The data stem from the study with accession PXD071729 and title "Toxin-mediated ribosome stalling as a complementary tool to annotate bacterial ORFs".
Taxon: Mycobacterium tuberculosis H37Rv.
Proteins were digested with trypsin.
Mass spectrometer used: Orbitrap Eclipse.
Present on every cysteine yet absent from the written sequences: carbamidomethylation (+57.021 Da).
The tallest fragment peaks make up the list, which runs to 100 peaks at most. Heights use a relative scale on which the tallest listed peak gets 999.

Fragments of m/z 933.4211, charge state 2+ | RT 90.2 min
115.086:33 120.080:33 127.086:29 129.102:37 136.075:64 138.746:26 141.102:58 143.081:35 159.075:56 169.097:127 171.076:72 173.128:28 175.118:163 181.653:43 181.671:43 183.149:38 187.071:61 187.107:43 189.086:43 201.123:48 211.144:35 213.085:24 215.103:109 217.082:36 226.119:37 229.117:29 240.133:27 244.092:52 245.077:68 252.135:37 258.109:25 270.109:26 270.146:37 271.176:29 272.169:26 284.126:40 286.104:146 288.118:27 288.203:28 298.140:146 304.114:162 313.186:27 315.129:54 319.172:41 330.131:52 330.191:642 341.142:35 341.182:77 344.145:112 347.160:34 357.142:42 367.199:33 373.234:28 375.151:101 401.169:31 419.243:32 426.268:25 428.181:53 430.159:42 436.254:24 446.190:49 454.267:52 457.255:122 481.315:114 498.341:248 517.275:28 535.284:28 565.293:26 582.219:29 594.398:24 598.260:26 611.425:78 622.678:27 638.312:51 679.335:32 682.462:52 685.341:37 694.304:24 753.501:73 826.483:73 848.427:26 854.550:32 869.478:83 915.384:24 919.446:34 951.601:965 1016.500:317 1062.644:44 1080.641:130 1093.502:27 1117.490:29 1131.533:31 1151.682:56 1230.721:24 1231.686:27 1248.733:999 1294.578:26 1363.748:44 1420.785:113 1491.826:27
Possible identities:
#1 VDEVEYDPAYHELMR (confidence 90%)
Mods: none | Chemical formula: C82H120N20O28S | Calculated monoisotopic mass: 1864.8302 Da | Bond coverage: 9 of 14 | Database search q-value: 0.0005 | Protein match: Probable acyl-CoA dehydrogenase FadE8 (fadE8, I6X9J0) | Measured neutral mass: 1864.828 Da | Residues the ladder does not order: V1-D2, V4-E5, A9-Y10, H11-E12, L13-M14
Ions assigned: 136.075 -> immonium Y, 175.118 -> y(1), 187.107 -> a(2), 215.103 -> b(2), 344.145 -> b(3), 419.243 -> y(3), 685.341 -> y(5), 919.446 -> y(7), 1016.500 -> y(8), 1131.533 -> y(9), 1294.578 -> y(10)